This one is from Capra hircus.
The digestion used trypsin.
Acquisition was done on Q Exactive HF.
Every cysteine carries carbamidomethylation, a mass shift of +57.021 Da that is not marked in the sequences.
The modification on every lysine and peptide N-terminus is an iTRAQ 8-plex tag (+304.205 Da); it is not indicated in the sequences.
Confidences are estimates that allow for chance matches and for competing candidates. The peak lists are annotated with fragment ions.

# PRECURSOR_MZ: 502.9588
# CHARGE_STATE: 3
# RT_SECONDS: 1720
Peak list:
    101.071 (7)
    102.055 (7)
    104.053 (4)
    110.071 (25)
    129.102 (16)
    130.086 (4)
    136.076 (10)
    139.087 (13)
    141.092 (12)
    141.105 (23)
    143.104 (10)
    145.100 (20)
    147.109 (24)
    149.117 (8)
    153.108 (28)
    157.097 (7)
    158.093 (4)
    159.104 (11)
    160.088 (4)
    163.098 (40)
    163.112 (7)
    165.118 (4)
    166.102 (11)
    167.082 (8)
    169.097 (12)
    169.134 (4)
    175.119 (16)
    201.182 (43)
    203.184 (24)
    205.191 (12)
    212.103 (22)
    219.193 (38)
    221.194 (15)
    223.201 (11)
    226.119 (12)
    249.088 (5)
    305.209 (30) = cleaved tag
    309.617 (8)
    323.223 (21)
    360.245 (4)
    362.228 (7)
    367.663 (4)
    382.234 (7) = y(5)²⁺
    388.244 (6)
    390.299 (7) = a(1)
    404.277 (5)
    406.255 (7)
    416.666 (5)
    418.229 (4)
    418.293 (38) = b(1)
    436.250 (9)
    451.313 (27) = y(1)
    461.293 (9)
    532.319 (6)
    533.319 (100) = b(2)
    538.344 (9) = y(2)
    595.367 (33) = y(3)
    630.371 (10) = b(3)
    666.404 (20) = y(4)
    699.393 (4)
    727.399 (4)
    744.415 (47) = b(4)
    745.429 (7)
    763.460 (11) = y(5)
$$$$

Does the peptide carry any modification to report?
No modifications to list.

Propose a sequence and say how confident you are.
IDPNPAGSK
Match probability: 99%

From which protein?
TIP41-like protein (LOC108638613, A0A452DX21), residues 258 to 266 (not unique: other genes encoding it, 1).

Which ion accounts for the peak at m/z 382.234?
The peak at m/z 382.234 comes from y(5)²⁺, that is, the last 5 residues (PAGSK), charge 2+.

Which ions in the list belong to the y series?
y1, y2, y3, y4 and y5.

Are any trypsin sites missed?
There are none.